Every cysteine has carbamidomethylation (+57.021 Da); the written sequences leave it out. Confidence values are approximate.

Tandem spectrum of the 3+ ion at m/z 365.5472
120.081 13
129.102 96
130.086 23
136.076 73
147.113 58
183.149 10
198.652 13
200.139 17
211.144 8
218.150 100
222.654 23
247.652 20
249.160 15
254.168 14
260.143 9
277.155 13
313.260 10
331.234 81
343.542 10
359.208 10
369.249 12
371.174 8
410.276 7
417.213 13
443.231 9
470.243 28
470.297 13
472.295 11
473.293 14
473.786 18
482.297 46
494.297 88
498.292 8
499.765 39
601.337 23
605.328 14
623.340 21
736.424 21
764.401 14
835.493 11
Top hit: MKVLEYLAK, 99%
Monoisotopic mass: 1093.6206 Da; Mass error: -0.7 ppm; Intensity explained: 78%; Residues the ladder does not order: none
Fragment ions:
218.15  y2
129.10  y1-H2O
494.30  y4
331.23  y3
136.08  immonium Y
147.11  y1
482.30  y8²⁺
601.34  b5
130.09  y1-NH3
623.34  y5
736.42  y6
247.65  y4²⁺
473.79  y8-NH3²⁺
200.14  y2-H2O
249.16  YL-CO internal
473.29  y8-H2O²⁺
764.40  b6
605.33  y5-H2O
470.30  KVLE internal
277.16  YL internal
472.30  b4
835.49  y7
359.21  b3
260.14  b2

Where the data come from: Experimental condition: run type: standard. Fragmentation type: HCD. Material: synthetic peptides.